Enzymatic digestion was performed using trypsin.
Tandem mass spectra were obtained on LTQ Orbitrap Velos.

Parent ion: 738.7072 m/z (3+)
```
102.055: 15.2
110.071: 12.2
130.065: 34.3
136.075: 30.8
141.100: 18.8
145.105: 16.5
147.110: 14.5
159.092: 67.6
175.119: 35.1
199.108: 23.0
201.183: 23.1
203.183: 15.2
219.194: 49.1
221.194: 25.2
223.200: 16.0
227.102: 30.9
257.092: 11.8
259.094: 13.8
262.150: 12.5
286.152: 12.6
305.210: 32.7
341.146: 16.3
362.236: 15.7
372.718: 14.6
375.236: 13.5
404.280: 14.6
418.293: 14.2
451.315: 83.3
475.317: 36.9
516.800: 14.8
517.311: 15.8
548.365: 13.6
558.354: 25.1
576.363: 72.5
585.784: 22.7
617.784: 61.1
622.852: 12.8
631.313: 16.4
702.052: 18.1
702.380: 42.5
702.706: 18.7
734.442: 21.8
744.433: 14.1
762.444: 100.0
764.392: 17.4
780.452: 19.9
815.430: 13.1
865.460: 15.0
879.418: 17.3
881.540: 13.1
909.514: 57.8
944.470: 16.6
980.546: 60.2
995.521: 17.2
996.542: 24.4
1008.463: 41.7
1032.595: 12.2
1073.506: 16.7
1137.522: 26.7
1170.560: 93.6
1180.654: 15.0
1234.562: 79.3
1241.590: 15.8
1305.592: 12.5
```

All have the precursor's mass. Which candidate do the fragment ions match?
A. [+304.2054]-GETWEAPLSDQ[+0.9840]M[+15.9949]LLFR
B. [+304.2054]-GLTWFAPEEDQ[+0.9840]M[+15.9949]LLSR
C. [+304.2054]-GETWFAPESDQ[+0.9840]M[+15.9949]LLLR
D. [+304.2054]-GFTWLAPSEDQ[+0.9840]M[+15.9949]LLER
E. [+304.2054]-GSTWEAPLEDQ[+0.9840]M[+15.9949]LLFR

B, namely [+304.2054]-GLTWFAPEEDQ[+0.9840]M[+15.9949]LLSR. Per candidate, the matched b and y ions number 3 for A, 16 for B, 2 for C, 8 for D and 3 for E.

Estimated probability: 95%
Fragment assignments:
  102.055 imm E
  159.092 imm W
  175.119 y1+
  199.108 internal-PE-CO
  227.102 internal-PE
  259.094 internal-EE
  262.150 y2+
  305.210 tag ion
  362.236 b1+
  375.236 y3+
  475.317 b2+
  548.365 a3+
  558.354 b3-H2O+
  576.363 b3+
  585.784 y10-CH4SO++
  617.784 y10++
  744.433 b4-H2O+
  762.444 b4+
  764.392 y6+
  815.430 y7-CH4SO+
  879.418 y7+
  909.514 b5+
  944.470 y8-CH4SO+
  980.546 b6+
  1008.463 y8+
  1073.506 y9-CH4SO+
  1137.522 y9+
  1170.560 y10-CH4SO+
  1234.562 y10+
  1241.590 y11-CH4SO+
  1305.592 y11+